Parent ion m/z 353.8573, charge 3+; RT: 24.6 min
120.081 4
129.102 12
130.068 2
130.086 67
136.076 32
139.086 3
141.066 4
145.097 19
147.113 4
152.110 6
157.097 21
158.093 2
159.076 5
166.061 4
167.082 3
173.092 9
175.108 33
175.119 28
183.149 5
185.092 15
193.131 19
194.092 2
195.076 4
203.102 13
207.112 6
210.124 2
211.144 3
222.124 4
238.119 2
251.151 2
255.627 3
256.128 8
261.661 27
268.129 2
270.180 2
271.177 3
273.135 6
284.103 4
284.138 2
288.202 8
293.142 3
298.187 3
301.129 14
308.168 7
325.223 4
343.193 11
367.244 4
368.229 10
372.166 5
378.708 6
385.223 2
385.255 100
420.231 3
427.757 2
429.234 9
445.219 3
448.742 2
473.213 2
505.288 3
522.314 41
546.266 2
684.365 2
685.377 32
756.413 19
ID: TTTAYHPIR - confident, 99%
Modified residues: none; Calculated monoisotopic mass: 1058.5509 Da; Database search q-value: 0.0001; Protein: THH1/TOM1/TOM3 domain-containing protein (AXG93_1154s1260, A0A176WTR8); Protein's organism: Marchantia polymorpha
Interpreted peaks: imm Y at 136.076, int. TA-CO at 145.097, y1-NH3+ at 158.093, int. TA at 173.092, a2+ at 175.108, y1+ at 175.119, int. PI-CO at 183.149, b2-H2O+ at 185.092, y3++ at 193.131, b2+ at 203.102, int. PI at 211.144, y4++ at 261.661, y2-NH3+ at 271.177, int. YH-CO at 273.135, y2+ at 288.202, int. YH at 301.129, y5++ at 343.193, y3-H2O+ at 367.244, y3-NH3+ at 368.229, int. AYH at 372.166, y6++ at 378.708, y3+ at 385.255, y7-H2O++ at 420.231, y7++ at 429.234, int. TAYH at 473.213, y4-NH3+ at 505.288, y4+ at 522.314, y5+ at 685.377, y6+ at 756.413

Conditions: The sample was taken from Marchantia polymorpha. Protease: trypsin. MS/MS on Orbitrap Exploris 480, fragmentation by HCD.